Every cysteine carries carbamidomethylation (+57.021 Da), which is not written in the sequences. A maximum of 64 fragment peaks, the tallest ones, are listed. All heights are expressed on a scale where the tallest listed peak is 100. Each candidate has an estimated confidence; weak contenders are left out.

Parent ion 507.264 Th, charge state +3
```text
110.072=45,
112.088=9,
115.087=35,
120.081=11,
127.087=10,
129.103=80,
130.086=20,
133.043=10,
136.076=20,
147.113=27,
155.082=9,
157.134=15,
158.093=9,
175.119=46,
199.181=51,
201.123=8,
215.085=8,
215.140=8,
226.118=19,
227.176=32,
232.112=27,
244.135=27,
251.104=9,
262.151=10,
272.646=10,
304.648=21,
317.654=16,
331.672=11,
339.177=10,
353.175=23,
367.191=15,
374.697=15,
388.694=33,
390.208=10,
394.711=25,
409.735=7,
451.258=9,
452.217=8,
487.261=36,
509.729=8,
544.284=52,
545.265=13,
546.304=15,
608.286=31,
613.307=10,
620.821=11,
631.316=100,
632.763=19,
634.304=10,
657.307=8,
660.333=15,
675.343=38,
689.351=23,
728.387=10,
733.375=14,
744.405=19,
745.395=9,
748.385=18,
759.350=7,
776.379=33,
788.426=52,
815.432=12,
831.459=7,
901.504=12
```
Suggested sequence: [Carbamyl]-VHRDGPALSGPQSR
Posterior probability: 99%
Molecular formula: C62H102N24O21; Theoretical neutral mass: 1518.7651 Da; Matched intensity: 51%; From protein: Thymidine phosphorylase (TYMP, P19971); Location: 440-453; Precursor neutral mass: 1518.770 Da; Order taken from the database: R3-G5
Ion assignments:
```text
110.072=45 <immonium H>,
112.088=9 <immonium R-NH3>,
115.087=35 <a1>,
120.081=11 <?>,
127.087=10 <int(GP-CO)>,
129.103=80 <?>,
130.086=20 <?>,
133.043=10 <?>,
136.076=20 <?>,
147.113=27 <?>,
155.082=9 <int(GP)>,
157.134=15 <?>,
158.093=9 <y1-NH3>,
175.119=46 <y1>,
199.181=51 <?>,
201.123=8 <int(LS)>,
215.085=8 <?>,
215.140=8 <?>,
226.118=19 <int(PQ)>,
227.176=32 <?>,
232.112=27 <?>,
244.135=27 <y4 2+>,
251.104=9 <?>,
262.151=10 <y2>,
272.646=10 <y5 2+>,
304.648=21 <b5 2+>,
317.654=16 <?>,
331.672=11 <?>,
339.177=10 <?>,
353.175=23 <b6 2+>,
367.191=15 <?>,
374.697=15 <?>,
388.694=33 <b7 2+>,
390.208=10 <y3>,
394.711=25 <?>,
409.735=7 <?>,
451.258=9 <?>,
452.217=8 <?>,
487.261=36 <y4>,
509.729=8 <?>,
544.284=52 <y5>,
545.265=13 <?>,
546.304=15 <?>,
608.286=31 <b5>,
613.307=10 <y6-H2O>,
620.821=11 <y12 2+>,
631.316=100 <y6>,
632.763=19 <?>,
634.304=10 <?>,
657.307=8 <?>,
660.333=15 <?>,
675.343=38 <?>,
689.351=23 <y13 2+>,
728.387=10 <?>,
733.375=14 <?>,
744.405=19 <y7>,
745.395=9 <?>,
748.385=18 <a7>,
759.350=7 <b7-NH3>,
776.379=33 <b7>,
788.426=52 <?>,
815.432=12 <y8>,
831.459=7 <?>,
901.504=12 <?>
```

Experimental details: Source organism: Homo sapiens. Conditions of this sample: material: lung tissue; clinical group: lung squamous cell carcinoma tumor; method: label-free LC-MS/MS, Q Exactive, basic reversed-phase fractionation; fraction: bRPLC fraction 06. Proteolysis: trypsin. Fragmentation = HCD.